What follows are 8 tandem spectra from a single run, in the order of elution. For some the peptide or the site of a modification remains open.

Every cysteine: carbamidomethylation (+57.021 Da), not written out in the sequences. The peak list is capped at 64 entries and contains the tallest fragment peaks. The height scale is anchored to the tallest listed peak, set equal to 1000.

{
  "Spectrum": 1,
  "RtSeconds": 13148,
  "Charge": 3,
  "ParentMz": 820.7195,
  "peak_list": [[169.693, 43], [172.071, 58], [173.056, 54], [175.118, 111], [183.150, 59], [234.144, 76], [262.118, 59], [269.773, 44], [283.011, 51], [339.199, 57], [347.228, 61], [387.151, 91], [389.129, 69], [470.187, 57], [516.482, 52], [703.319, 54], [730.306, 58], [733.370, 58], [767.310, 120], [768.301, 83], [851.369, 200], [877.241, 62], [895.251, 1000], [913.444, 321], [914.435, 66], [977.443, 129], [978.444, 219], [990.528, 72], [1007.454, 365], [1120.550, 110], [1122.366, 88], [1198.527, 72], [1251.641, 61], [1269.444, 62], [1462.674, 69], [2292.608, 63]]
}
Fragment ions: no ion series assigned
Proposed sequence: no reliable match

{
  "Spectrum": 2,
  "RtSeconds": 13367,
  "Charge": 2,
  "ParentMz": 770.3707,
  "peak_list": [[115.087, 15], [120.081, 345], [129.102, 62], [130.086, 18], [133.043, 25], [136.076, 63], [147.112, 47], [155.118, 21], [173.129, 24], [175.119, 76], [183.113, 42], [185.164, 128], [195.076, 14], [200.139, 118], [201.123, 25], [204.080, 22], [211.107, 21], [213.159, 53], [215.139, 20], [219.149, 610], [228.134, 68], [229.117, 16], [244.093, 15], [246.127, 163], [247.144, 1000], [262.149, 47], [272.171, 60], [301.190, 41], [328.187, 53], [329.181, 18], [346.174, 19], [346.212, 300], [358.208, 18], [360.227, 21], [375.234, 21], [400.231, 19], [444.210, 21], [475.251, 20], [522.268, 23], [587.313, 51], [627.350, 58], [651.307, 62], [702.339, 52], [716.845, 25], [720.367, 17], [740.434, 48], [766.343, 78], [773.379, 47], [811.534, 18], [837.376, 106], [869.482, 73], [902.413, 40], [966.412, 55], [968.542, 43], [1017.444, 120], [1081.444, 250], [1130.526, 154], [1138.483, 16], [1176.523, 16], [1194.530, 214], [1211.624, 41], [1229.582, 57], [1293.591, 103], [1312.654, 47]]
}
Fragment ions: no ion series assigned
Proposed sequence: unassigned

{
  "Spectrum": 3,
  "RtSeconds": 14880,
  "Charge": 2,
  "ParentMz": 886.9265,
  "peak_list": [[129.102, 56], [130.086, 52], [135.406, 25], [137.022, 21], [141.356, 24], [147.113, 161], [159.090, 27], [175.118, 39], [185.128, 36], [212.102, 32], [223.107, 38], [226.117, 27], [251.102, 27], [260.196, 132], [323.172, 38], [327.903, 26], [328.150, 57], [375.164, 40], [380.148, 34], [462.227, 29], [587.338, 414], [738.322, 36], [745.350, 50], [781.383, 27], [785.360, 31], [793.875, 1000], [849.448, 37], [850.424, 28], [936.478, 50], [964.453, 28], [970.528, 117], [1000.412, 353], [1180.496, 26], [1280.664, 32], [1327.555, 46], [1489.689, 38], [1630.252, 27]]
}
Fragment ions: y(1) +K (147.11), y(2) +I (260.20), y(5) +PTE (587.34), y(8) +DFD (964.45), y(12) (1489.69), y(12)^2 (745.35), y(13)^2 +P (793.88), y(1)-18 (129.10), y(1)-17 (130.09), y(13)-17^2 (785.36), internal PQ (226.12), internal PPQ (323.17), internal PTE (328.15), internal PPQNWD (738.32), Imm-W (159.09)
Proposed sequence: VSPPQNWDFDPTEIK
Chance of being right: 98%
Alternative assignments: none
Mass error: -1.8 ppm | Cleavages seen: 6 of 14

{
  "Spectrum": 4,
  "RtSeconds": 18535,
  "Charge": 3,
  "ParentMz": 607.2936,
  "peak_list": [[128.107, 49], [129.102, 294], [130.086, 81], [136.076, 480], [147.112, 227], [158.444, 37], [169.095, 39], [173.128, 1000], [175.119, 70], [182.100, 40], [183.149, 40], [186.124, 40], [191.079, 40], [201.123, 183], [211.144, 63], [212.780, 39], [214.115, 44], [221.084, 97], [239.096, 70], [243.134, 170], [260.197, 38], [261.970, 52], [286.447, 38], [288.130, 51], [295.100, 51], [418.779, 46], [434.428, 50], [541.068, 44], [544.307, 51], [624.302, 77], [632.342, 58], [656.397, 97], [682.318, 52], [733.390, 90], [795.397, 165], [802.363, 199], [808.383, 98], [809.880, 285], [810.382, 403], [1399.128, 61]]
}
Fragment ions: no ion series assigned
Proposed sequence: none found

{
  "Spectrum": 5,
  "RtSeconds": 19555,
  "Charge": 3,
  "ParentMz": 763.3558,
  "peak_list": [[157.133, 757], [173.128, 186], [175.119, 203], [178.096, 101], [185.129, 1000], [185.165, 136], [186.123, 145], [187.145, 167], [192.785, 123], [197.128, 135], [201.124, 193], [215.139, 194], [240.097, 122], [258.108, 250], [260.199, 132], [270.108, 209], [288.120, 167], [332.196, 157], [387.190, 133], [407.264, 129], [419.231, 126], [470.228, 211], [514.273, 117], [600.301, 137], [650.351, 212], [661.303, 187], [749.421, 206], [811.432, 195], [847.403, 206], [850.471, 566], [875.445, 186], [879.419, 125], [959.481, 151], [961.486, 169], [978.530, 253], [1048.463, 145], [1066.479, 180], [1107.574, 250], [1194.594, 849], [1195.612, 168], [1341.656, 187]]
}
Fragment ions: no ion series assigned
Proposed sequence: none found

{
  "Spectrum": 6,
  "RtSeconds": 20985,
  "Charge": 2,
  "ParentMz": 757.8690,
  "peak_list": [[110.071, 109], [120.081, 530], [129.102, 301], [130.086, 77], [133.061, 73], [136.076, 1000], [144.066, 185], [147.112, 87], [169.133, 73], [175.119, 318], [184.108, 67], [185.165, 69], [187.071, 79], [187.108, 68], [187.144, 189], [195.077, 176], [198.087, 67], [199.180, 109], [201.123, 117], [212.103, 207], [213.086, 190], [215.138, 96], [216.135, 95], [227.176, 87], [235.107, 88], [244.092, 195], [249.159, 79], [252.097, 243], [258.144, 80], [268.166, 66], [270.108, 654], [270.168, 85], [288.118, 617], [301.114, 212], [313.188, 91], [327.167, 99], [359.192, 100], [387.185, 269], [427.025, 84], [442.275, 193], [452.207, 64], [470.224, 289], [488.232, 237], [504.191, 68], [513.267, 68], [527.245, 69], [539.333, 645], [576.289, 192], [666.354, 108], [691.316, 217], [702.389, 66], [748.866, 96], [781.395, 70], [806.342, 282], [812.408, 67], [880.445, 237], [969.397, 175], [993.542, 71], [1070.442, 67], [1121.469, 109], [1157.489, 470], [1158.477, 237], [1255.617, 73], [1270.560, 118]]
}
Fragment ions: y(1) +R (175.12), y(5) (666.35), y(6) +D (781.40), y(7) +V (880.45), y(8) +I (993.54), y(10) +DF (1255.62), b(4)-18 (504.19), prec-18^2 (748.87), Imm-F (120.08), Imm-Y (136.08)
Proposed sequence: QMDFIVDYINTR
Chance of being right: 80%
Alternative assignments: none

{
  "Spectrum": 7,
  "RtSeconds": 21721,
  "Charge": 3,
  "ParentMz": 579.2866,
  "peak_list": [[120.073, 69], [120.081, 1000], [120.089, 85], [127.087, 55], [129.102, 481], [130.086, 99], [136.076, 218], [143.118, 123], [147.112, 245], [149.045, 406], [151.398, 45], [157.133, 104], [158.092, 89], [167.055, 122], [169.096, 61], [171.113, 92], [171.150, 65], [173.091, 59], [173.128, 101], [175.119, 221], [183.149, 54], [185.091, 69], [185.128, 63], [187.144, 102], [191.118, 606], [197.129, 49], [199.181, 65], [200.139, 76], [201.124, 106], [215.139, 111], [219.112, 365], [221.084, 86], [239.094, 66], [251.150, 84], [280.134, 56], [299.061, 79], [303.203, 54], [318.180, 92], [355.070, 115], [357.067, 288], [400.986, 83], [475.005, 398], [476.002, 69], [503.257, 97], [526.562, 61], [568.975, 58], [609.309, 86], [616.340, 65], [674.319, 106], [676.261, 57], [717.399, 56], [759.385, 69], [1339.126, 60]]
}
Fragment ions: y(1) +K (147.11), y(3) +GV (303.20), y(13)^2 (674.32), b(2) +AF (219.11), b(3) +V (318.18), y(1)-18 (129.10), y(1)-17 (130.09), a(2) (191.12), Imm-F (120.08), Imm-Y (136.08)
Proposed sequence: AFVAMGDYDGHVGLGVK
Chance of being right: 75%
Alternative assignments: none

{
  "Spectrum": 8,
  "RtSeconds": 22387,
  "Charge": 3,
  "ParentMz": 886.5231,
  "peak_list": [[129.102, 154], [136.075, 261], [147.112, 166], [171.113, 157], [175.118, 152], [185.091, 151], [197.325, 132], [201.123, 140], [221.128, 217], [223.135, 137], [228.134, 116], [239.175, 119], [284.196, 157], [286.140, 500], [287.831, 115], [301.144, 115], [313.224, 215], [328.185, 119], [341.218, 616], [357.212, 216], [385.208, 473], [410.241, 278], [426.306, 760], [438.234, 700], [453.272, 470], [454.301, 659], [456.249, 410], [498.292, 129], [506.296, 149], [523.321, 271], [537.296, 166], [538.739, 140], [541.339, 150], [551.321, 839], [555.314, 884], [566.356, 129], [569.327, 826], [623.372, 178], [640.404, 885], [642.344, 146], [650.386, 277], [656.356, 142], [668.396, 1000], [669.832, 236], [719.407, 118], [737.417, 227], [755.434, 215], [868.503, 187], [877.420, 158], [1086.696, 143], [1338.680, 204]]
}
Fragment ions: y(1) +K (147.11), y(14)^2 (868.50), b(2) +IN (228.13), b(3) +L (341.22), b(4) +D (456.25), y(1)-18 (129.10), y(7)-18 (755.43), b(4)-18 (438.23), b(8)-17^2 (453.27), a(3) (313.22)
Proposed sequence: INLDKIKPNRPRPRWNVTVVNK
Chance of being right: 60%
Alternative assignments: none

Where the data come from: Source organism: Trichoplax sp. H2. Experimental condition: material: whole animals. The enzyme used for digestion was trypsin. The measurements used Q Exactive as the mass spectrometer and HCD for fragmentation.